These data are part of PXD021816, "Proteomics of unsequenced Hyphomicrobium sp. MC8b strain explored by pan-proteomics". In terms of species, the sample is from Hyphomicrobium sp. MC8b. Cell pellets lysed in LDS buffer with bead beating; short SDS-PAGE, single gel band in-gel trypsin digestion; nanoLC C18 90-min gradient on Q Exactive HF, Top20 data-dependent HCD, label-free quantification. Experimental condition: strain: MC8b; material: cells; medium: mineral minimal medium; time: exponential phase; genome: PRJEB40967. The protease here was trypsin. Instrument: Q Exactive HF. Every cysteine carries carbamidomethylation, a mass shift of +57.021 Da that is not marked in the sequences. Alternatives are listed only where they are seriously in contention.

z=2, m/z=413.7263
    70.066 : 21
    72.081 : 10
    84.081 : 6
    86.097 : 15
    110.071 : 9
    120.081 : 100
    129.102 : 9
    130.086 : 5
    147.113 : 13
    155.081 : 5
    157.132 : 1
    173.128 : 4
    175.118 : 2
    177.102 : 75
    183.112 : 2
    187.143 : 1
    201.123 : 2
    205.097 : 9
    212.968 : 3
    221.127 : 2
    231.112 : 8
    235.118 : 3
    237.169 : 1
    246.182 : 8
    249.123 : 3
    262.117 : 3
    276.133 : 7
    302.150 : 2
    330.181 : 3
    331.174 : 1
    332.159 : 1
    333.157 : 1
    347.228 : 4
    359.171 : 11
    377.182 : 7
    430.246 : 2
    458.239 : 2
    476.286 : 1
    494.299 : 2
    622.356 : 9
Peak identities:
imm(F) 120.08
a2 177.10
y1 147.11
imm(V) 72.08
y1-H2O 129.10
b2 205.10
y6 622.36
y2 246.18
internal-FT-H2O 231.11
internal-FGA 276.13
internal-GAFT 377.18
imm(K-NH3) 84.08
y1-NH3 130.09
y3 347.23
internal-TV-CO 173.13
internal-FT 249.12
b3 262.12
y4 494.30
internal-FT-CO 221.13
internal-TV-H2O 183.11
internal-TV 201.12
y4-H2O 476.29
b4 333.16
Putative IDs:
- GFGAFTVK: 99%
PTMs: none
Backbone bonds with an ion: 6 of 7
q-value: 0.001
Measured neutral mass: 825.438 Da
Stretches of unproven order: G1-F2